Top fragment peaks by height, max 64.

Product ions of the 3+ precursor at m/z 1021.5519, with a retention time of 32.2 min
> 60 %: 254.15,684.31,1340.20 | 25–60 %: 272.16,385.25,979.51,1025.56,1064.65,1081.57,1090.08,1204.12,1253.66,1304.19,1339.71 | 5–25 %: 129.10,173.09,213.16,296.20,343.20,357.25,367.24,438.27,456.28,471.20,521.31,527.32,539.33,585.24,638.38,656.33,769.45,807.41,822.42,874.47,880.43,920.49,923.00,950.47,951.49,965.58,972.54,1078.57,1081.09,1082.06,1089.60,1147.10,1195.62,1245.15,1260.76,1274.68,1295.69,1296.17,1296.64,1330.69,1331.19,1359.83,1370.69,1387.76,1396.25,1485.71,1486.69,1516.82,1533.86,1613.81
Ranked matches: {"ATVLATVNDQPILIKDYEKQYQENLR": 0.99}
Chemical formula: C136H220N36O44 | Theoretical neutral mass: 3061.6084 Da | Share of listed intensity explained: 58% | Bond coverage: 17 of 25 | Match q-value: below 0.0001 | Precursor neutral mass: 3061.634 Da
Assigned peaks:
ion	m/z
y_6	822.42
y_7 +Q	950.47
y_8 +K	1078.57
y_10 +YE	1370.69
y_11 +D	1485.71
y_12 +K	1613.81
y_12++	807.41
y_14++ +LI	920.49
y_16++ +PI	1025.56
y_17++ +Q	1089.60
y_18++ +D	1147.10
y_19++ +N	1204.12
y_20++ +V	1253.66
y_21++ +T	1304.19
y_22++ +A	1339.71
y_23++ +L	1396.25
b_2 +AT	173.09
b_3 +V	272.16
b_4 +L	385.25
b_5 +A	456.28
b_23++	1331.19
y_17-NH3++	1081.09
y_19-NH3++	1195.62
y_20-NH3++	1245.15
y_22-H2O++	1330.69
b_3-H2O	254.15
b_4-H2O	367.24
b_5-H2O	438.27
b_6-H2O	539.33
a_4	357.25
internal VL	213.16
y_22++ 13C	1340.20

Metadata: Sample details: material: cells; genotype: wild type; treatment: electron donor: ethanol; dose: 20 mM; medium: sulfate basal medium with cobalt and vitamin B12; time: mid-exponential phase. Digestion was done with trypsin. Run on Orbitrap Exploris 480, fragmented with HCD.